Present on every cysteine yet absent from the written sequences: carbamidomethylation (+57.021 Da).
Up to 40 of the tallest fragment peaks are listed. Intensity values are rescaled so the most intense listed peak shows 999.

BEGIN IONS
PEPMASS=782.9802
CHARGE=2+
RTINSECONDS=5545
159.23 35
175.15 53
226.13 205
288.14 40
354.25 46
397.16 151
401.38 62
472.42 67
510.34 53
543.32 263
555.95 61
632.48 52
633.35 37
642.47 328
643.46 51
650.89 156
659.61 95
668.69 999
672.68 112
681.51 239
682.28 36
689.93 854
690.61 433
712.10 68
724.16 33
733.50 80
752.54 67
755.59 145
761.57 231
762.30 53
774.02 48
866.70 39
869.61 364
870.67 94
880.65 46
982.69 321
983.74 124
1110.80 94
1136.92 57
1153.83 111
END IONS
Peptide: (carb)-VSPQKLNLVAALIR 0.55; alternatively VSPQK(carb)LNLVAALIR 0.30; alternatively another sequence or form 0.15
Localization is not certain.
From protein: Large ribosomal subunit protein uL22 (rplV, A9W4Q6)
Organism: Methylorubrum extorquens
Neutral mass: 1563.946 Da
Peak assignments for the leading candidate: y1 175.15 | y2 288.14 | y3 401.38 | y4 472.42 | y5 543.32 | y10(2+) 555.95 | y6 642.47 | y6 M+1 643.46 | y12(2+) 668.69 | y13(2+) 712.10 | y7 755.59 | p-H2O(2+) 774.02 | y8 869.61 | y8 M+1 870.67 | y9 982.69 | y9 M+1 983.74 | y10 1110.80

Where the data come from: The sample analysed here came from Methylorubrum extorquens PA1. The sample: strain: PA1; material: bacterial cells. The protease here was trypsin. MS instrument: Orbitrap Fusion | fragmentation: HCD. The fragment scans are low resolution (about ±0.5 m/z).